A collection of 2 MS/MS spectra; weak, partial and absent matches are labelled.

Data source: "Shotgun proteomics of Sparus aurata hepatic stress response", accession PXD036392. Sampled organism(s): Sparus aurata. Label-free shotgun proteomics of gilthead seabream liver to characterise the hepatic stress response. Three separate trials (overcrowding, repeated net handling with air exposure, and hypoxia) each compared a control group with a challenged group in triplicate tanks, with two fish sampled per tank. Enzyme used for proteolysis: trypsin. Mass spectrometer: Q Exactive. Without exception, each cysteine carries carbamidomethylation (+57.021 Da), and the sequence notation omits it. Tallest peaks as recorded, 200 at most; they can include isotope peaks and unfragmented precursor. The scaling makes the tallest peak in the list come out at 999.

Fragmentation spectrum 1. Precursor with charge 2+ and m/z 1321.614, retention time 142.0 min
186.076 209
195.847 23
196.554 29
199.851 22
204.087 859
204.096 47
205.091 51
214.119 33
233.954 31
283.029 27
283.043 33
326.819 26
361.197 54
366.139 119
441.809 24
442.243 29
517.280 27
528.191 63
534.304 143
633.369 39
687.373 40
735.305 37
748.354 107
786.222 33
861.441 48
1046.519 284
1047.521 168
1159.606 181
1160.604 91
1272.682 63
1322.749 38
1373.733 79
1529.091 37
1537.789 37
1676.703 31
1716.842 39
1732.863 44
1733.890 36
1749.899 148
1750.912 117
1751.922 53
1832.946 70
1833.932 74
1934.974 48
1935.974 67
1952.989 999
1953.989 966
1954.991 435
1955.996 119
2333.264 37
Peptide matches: {"VN(HexNAc2Hex3)YTLLGQICNLWR": "strong, 90%"}
Modified residues: an N-glycan of composition HexNAc2Hex3 on N2; Bond coverage: 8 of 13; Organism: Sparus aurata
What each peak is: 186.076 = ox HexNAc-H2O, 204.087 = ox HexNAc, 205.091 = ox HexNAc 13C, 214.119 = b2, 361.197 = y2, 366.139 = ox HexHexNAc, 528.191 = ox Hex2HexNAc, 687.373 = y11++, 748.354 = y5, 861.441 = y6, 1046.519 = y8, 1047.521 = y8 13C, 1159.606 = y9, 1160.604 = y9 13C, 1272.682 = y10, 1373.733 = y11, 1749.899 = Y0, 1750.912 = Y0 13C, 1751.922 = Y0 13C2, 1952.989 = Y1, 1953.989 = Y1 13C, 1954.991 = Y1 13C2, 1955.996 = Y1 13C3

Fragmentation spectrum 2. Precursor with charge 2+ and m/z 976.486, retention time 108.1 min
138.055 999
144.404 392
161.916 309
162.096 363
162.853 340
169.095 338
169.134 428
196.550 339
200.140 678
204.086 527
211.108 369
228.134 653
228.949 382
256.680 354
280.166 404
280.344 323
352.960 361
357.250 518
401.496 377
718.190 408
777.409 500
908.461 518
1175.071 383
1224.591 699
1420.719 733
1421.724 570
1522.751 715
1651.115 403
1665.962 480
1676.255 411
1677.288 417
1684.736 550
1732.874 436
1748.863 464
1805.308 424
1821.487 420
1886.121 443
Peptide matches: none found